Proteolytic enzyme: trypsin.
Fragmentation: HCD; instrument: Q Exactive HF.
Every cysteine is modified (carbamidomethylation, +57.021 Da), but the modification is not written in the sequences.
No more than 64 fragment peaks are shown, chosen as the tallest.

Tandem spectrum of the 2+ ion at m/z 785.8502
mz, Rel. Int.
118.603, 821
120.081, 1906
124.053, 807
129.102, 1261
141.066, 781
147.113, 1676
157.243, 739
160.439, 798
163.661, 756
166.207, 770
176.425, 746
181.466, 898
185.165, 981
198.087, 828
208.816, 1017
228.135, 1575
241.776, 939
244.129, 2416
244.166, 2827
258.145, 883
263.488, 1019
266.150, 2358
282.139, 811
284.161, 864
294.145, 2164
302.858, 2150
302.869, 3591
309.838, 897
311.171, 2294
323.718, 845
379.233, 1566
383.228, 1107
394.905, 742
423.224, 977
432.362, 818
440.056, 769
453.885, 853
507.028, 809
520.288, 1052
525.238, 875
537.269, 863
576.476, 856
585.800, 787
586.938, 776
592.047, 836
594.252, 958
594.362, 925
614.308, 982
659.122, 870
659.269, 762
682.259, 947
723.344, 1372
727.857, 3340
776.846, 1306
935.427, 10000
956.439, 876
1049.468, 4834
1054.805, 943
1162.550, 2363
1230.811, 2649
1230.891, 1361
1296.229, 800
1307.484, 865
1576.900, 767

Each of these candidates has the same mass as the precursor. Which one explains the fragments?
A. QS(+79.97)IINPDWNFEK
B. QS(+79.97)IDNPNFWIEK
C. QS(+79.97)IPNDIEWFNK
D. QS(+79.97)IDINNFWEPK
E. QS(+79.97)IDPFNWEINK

Chosen: A (QS(+79.97)IINPDWNFEK).

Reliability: almost certain
Annotated peaks:
F immonium: 120.081
y(1)-H2O: 129.102
y(1): 147.113
b(2)-H3PO4: 198.087
y(2)-H2O: 258.145
b(3)-H3PO4: 311.171
y(3): 423.224
y(8)(2+): 525.238
y(4): 537.269
y(5): 723.344
precursor-H2O(2+): 776.846
y(7): 935.427
y(8): 1049.468
y(9): 1162.550